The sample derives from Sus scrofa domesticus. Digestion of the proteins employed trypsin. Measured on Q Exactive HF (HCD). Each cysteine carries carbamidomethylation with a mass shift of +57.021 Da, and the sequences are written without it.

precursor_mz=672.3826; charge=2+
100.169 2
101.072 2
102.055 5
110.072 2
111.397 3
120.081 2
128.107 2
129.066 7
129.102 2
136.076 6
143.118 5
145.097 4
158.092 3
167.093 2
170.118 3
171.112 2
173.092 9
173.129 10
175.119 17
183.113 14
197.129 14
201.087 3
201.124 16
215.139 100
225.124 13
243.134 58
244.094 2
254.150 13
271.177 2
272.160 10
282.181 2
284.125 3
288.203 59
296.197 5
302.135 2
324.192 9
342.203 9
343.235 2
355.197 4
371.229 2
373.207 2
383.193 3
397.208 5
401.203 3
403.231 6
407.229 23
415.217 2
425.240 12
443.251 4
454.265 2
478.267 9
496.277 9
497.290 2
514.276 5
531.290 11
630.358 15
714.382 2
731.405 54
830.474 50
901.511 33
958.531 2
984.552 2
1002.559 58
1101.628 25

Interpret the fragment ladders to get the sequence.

The 2+ precursor ion, m/z 672.3826, has neutral mass 1342.751 Da.

y series, reading in from the C-terminus, initial value water plus a proton (19.018):
y1 175.119: +156.101 = R
y2 288.203: +113.084 = L/I
y3 403.231: +115.028 = D
y4 531.290: +128.059 = Q
y5 630.358: +99.068 = V
y6 731.405: +101.047 = T
y7 830.474: +99.069 = V
y8 901.511: +71.037 = A
y9 1002.559: +101.048 = T
y10 1101.628: +99.069 = V
From the last y ion to the whole peptide (MH+): 242.13 = perhaps E + L/I, or K + N (order unknown)

The b series goes from the N-terminus, and its starting value is a proton (1.007):
b2 243.134: +242.127 = perhaps E + L/I, or K + N (order unknown)
b3 342.203: +99.069 = V
b4 443.251: +101.048 = T

So far the sequence reads <242.127>VTAVTVQDLR, with masses in place of the unread parts. Read L as L or I.

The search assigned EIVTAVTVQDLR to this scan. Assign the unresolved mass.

- EI: calculated 242.127, observed 242.127
Peptide mass: 1342.746 Da (calculated).

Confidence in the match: 99%
Fragment matches:
mz,ion
101.072,imm. Q
102.055,a1
143.118,internal-AV-28
145.097,internal-TA-28
158.092,y1-17
171.112,internal-AV
173.092,internal-TA
173.129,internal-VT-28
175.119,y1
183.113,internal-VT-18
201.124,internal-VT
215.139,a2
225.124,b2-18
243.134,b2
244.094,internal-QD
254.150,internal-VTA-18
271.177,y2-17
272.160,internal-VTA
288.203,y2
324.192,b3-18
342.203,b3
371.229,internal-VTAV
373.207,internal-TAVT
403.231,y3
407.229,y7-17^2
425.240,b4-18
443.251,b4
496.277,b5-18
531.290,y4
630.358,y5
714.382,y6-17
731.405,y6
830.474,y7
901.511,y8
984.552,y9-18
1002.559,y9
1101.628,y10